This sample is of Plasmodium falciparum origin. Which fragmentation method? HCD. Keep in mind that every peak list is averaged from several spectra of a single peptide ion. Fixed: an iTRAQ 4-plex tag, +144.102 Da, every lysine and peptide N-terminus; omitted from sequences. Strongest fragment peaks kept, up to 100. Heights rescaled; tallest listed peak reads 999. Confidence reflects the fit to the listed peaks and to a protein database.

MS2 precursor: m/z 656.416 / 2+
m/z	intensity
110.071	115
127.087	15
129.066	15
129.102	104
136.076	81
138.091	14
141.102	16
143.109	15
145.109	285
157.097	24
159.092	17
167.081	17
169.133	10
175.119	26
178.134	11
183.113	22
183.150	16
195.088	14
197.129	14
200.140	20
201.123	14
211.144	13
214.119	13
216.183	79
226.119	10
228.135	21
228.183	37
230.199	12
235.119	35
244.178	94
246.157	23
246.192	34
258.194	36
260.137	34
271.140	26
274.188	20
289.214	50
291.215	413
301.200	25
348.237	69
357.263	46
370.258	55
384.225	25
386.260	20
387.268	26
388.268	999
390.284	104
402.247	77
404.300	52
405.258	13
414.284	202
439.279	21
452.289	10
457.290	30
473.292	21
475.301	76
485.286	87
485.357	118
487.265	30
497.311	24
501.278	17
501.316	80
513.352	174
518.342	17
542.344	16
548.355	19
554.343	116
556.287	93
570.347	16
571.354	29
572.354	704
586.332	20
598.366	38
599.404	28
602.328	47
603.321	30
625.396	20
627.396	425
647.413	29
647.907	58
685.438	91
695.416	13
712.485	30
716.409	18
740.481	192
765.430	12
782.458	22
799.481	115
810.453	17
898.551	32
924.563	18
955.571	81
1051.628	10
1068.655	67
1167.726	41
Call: VLGVNLPSPK
How sure: almost certain
Modifications: only the fixed ones
Elemental formula: C55[13C]6H106N14[15N]2O15
Explained intensity: 73%
Stretches of unproven order: none
Ions assigned:
388.268,y2
572.354,y4
627.396,b5
291.215,y1
145.109,whole tag
414.284,b3
740.481,b6
513.352,b4
485.357,a4
554.343,y4-H2O
799.481,y6
129.102,internal-GV-CO
244.178,b1
685.438,y5
955.571,y8
216.183,a1
475.301,y3
1068.655,y9
647.907,prec-NH3++
370.258,y2-H2O
357.263,b2
898.551,y7
457.290,y3-H2O
712.485,a6
647.413,prec-H2O++
599.404,a5
271.140,internal-GVN
384.225,internal-LGVN
157.097,internal-GV
782.458,y6-NH3
228.135,internal-NL
274.188,y1-NH3
200.140,internal-NL-CO
924.563,b8
183.150,internal-LP-CO
214.119,internal-VN
211.144,internal-LP
1051.628,y9-NH3